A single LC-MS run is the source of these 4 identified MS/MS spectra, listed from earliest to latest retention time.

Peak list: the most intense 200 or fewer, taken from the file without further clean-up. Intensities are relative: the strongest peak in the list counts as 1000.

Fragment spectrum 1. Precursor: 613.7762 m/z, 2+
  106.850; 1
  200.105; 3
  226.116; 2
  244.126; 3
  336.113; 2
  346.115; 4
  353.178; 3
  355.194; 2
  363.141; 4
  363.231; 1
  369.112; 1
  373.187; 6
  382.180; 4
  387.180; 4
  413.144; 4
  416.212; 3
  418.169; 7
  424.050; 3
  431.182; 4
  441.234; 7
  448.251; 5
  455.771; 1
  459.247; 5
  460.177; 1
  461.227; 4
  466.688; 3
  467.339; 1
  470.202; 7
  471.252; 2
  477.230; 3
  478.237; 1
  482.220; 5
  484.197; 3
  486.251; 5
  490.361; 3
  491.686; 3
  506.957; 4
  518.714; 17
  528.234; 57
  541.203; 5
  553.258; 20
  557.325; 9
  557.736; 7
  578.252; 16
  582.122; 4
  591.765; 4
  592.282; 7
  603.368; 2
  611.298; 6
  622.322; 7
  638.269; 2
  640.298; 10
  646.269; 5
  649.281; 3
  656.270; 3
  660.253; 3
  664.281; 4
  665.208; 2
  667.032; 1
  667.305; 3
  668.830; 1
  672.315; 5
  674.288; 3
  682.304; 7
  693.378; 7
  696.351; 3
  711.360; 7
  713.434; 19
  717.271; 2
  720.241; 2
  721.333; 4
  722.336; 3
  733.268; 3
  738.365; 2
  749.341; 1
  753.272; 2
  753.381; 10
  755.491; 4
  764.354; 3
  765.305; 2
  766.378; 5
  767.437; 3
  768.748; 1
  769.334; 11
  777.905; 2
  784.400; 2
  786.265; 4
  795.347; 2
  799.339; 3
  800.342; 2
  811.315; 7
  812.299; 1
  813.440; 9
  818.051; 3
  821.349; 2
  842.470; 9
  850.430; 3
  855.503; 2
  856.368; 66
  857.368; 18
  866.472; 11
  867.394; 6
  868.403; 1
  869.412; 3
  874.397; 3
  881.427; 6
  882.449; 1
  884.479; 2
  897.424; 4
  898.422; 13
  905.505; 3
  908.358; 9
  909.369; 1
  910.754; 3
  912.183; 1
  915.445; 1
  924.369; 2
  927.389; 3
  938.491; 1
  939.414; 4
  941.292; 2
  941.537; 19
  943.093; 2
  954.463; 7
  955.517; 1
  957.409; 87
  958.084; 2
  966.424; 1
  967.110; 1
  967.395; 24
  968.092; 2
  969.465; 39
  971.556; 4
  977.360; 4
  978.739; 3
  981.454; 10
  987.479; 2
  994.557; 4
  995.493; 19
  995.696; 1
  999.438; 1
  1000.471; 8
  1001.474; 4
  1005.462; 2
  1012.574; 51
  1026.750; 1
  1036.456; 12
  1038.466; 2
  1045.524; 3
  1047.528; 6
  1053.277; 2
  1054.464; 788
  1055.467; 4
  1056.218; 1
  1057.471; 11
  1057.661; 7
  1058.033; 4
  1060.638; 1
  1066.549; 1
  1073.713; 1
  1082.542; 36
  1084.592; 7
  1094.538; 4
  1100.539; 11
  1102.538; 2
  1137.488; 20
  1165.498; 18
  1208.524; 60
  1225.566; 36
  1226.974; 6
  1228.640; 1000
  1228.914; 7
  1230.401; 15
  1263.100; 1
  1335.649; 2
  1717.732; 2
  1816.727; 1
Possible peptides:
- ATPTSSEGSFDK | 0.99
Modified residues: none
Calculated monoisotopic mass: 1225.5463 Da
Share of listed intensity explained: 36%
From protein: Zinc finger CHCC-type domain-containing protein (PDIGIT_LOCUS2939, A0A9W4U601)
Position in protein: 51-62
Taxon: Periconia digitata
Peptide ends: one end was not made by the enzyme
Peak annotations:
m/z 1054.464: y10
m/z 957.409: y9
m/z 856.368: y8
m/z 1137.488: y11-H2O
m/z 553.258: y5
m/z 857.368: y8 M+1
m/z 578.252: y11^2
m/z 1036.456: y10-H2O
m/z 769.334: y7
m/z 682.304: y6
m/z 470.202: y9-H2O^2
m/z 664.281: y6-H2O
m/z 1055.467: y10 M+1
m/z 353.178: b4-H2O
m/z 674.288: b7
m/z 244.126: y2-H2O

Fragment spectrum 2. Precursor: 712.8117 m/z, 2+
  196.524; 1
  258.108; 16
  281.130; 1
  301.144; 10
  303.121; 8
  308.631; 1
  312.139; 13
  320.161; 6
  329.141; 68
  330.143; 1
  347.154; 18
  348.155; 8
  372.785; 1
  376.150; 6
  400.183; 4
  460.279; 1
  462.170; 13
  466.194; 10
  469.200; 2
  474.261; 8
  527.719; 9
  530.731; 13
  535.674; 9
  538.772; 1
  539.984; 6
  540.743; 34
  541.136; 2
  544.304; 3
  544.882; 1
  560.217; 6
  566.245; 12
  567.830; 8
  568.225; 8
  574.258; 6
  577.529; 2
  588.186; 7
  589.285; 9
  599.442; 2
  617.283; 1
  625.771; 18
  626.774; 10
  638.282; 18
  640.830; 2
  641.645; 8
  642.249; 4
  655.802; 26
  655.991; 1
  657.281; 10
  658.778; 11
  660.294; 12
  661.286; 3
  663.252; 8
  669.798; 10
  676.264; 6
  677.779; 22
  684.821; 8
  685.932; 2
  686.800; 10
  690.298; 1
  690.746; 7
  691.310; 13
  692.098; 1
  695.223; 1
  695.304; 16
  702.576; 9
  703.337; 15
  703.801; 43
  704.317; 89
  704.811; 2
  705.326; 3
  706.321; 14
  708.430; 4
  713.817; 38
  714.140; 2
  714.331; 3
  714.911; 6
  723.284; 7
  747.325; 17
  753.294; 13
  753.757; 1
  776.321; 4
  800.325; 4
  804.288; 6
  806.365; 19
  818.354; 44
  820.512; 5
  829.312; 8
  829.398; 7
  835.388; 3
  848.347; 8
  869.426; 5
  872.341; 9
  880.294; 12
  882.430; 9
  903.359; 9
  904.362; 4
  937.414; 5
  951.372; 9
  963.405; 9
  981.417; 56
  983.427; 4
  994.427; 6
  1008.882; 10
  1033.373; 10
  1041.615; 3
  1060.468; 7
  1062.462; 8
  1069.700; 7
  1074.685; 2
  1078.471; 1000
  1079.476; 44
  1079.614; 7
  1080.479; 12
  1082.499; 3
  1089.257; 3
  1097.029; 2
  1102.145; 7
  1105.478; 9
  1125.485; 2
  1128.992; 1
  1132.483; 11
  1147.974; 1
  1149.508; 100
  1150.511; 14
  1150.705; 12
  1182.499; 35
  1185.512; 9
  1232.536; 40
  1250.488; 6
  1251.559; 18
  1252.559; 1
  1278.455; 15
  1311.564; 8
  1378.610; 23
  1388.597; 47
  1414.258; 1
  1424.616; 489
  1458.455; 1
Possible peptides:
- SSTAPYDNDAVER | 0.90
Modified residues: none
Calculated monoisotopic mass: 1423.6216 Da
Share of listed intensity explained: 68%
From protein: Protein YIP (PDIGIT_LOCUS10683, A0A9W4UKC9)
Position in protein: 8-20
Taxon: Periconia digitata
Peptide ends: one end was not made by the enzyme
Peak annotations:
m/z 1078.471: y9
m/z 1424.616: prec
m/z 1149.508: y10
m/z 329.141: b4-H2O
m/z 981.417: y8
m/z 818.354: y7
m/z 1079.476: y9 M+1
m/z 703.801: prec-H2O^2
m/z 1232.536: y11-H2O
m/z 347.154: b4
m/z 258.108: b3-H2O
m/z 703.337: y6
m/z 1150.511: y10 M+1
m/z 530.731: y9-H2O^2
m/z 566.245: y10-H2O^2
m/z 660.294: y12-H2O^2
m/z 1080.479: y9 M+2
m/z 1132.483: y10-NH3
m/z 589.285: y5
m/z 951.372: b9
m/z 963.405: y8-H2O
m/z 474.261: y4
m/z 348.155: b4 M+1
m/z 1060.468: y9-H2O
m/z 376.150: internal-PYD
m/z 330.143: b4-H2O M+1

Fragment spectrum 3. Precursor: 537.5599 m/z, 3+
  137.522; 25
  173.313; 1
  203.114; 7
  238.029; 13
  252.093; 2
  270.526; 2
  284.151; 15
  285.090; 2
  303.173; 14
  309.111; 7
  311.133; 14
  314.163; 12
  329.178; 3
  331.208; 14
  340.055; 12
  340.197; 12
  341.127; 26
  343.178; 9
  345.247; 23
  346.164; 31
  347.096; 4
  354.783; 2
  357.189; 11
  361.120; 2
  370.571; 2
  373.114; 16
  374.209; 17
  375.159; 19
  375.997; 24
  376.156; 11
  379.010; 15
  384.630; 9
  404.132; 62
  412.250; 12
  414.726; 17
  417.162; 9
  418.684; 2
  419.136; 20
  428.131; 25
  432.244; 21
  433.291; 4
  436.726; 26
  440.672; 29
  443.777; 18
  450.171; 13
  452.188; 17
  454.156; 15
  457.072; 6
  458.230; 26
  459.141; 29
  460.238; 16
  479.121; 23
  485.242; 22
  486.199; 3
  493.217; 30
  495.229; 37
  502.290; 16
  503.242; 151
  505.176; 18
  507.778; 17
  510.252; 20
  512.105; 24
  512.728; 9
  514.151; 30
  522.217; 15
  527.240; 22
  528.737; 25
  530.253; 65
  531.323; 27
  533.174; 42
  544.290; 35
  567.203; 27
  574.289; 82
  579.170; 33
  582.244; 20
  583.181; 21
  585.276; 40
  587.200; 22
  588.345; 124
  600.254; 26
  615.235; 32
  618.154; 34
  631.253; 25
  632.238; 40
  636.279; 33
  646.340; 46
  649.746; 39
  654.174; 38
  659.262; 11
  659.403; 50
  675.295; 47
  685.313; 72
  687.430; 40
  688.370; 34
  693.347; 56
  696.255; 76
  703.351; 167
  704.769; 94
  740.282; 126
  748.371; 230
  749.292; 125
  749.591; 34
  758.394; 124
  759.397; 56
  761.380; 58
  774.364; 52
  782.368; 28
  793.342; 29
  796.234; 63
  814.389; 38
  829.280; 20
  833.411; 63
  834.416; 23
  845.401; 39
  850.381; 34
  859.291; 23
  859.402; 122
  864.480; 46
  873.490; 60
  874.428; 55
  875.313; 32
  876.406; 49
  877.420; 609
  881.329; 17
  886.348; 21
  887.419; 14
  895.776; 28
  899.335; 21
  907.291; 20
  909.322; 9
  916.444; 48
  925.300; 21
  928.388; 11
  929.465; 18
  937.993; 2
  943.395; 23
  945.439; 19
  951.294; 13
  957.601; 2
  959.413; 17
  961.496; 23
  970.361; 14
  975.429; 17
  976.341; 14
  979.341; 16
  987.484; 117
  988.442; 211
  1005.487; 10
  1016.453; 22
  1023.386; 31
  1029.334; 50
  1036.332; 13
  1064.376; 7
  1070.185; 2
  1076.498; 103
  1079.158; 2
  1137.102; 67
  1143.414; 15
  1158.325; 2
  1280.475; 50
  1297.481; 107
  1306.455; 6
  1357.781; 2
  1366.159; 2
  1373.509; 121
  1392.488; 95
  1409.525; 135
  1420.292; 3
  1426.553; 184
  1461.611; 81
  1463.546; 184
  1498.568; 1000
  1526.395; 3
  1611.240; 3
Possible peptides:
- IAEEQAAAAEAEAQR, carrying an iron(III) ion in place of three protons (+52.911 Da) at an undetermined site | 0.90
From protein: Eukaryotic translation initiation factor 5B (PDIGIT_LOCUS7114, A0A9W4UDN3)
Position in protein: 345-359
Taxon: Periconia digitata
Peak annotations:
m/z 1426.553: y13
m/z 1409.525: y13-NH3
m/z 740.282: y14-H2O^2
m/z 749.292: y14^2
m/z 987.484: y10
m/z 1297.481: y12
m/z 704.769: y13-H2O^2
m/z 574.289: y5
m/z 685.313: y6-H2O
m/z 774.364: y7
m/z 1280.475: y12-NH3
m/z 916.444: y9
m/z 845.401: y8
m/z 485.242: y4-H2O
m/z 374.209: y3
m/z 303.173: y2
m/z 314.163: b3
m/z 357.189: y3-NH3

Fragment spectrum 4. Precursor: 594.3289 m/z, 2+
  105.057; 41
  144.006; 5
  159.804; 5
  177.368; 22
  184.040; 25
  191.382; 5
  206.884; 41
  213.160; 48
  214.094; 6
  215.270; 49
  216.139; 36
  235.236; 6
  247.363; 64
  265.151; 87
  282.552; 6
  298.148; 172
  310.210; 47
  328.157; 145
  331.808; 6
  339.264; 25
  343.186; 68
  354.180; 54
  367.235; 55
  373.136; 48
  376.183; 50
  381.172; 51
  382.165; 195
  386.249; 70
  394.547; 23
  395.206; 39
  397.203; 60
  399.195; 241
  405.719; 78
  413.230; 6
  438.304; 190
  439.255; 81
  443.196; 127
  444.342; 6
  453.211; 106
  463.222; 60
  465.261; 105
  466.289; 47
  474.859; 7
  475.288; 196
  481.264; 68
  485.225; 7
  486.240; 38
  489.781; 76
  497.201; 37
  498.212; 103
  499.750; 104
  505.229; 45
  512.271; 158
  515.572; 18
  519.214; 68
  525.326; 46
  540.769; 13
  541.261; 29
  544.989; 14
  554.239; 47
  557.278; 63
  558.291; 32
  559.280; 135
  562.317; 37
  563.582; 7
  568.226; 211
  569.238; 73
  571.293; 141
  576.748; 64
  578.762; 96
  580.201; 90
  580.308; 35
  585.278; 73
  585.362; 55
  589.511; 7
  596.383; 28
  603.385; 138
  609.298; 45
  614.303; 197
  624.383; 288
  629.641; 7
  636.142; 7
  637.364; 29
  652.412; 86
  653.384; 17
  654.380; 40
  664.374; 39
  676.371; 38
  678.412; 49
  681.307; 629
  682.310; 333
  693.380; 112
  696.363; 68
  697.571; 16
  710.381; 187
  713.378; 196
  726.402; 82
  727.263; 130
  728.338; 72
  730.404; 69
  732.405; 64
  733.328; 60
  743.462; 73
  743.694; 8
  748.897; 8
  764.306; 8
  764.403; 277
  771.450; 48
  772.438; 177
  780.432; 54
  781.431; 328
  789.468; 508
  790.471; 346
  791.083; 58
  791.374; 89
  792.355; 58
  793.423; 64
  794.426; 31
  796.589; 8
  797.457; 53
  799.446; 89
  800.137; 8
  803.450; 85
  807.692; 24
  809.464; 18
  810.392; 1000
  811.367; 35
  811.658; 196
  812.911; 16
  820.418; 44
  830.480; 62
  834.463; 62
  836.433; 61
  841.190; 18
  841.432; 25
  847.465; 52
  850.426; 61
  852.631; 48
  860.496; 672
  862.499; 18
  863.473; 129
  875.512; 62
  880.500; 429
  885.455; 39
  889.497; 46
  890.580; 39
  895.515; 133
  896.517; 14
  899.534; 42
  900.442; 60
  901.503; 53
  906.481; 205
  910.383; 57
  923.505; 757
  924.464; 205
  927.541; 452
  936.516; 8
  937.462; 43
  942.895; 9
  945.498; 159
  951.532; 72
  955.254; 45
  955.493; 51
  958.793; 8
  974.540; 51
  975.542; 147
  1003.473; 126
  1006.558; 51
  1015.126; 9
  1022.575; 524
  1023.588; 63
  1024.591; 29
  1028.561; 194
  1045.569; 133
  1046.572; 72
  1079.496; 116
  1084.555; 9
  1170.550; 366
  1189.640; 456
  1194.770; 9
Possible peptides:
- AAANAWKPLVF | 0.99
Modified residues: none
Calculated monoisotopic mass: 1186.6499 Da
Share of listed intensity explained: 30%
From protein: Mitochondrial thiamine pyrophosphate carrier 1 (PDIGIT_LOCUS1100, A0A9W4U3G0)
Position in protein: 229-239
Taxon: Periconia digitata
Peptide ends: one end was not made by the enzyme
Peak annotations:
m/z 923.505: b9
m/z 860.496: y7
m/z 1022.575: b10
m/z 789.468: y6
m/z 790.471: y6 M+1
m/z 399.195: b5
m/z 906.481: b9-NH3
m/z 475.288: y4
m/z 713.378: b7
m/z 382.165: b5-NH3
m/z 1028.561: y9-NH3
m/z 438.304: internal-KPLV
m/z 772.438: y6-NH3
m/z 328.157: b4
m/z 603.385: y5
m/z 895.515: a9
m/z 1045.569: y9
m/z 265.151: y2
m/z 405.719: b8^2
m/z 585.278: b6
m/z 1046.572: y9 M+1
m/z 557.278: a6
m/z 397.203: b8-NH3^2
m/z 974.540: y8
m/z 310.210: internal-PLV
m/z 896.517: a9 M+1

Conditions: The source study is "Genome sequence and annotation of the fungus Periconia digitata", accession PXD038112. Sample origin: Periconia digitata. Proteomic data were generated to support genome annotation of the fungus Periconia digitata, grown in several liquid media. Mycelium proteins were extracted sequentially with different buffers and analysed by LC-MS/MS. Conditions of this sample: strain: Y3 (CNCM I-4278); material: mycelium. The proteins were cleaved with trypsin. Acquisition was done on timsTOF Pro.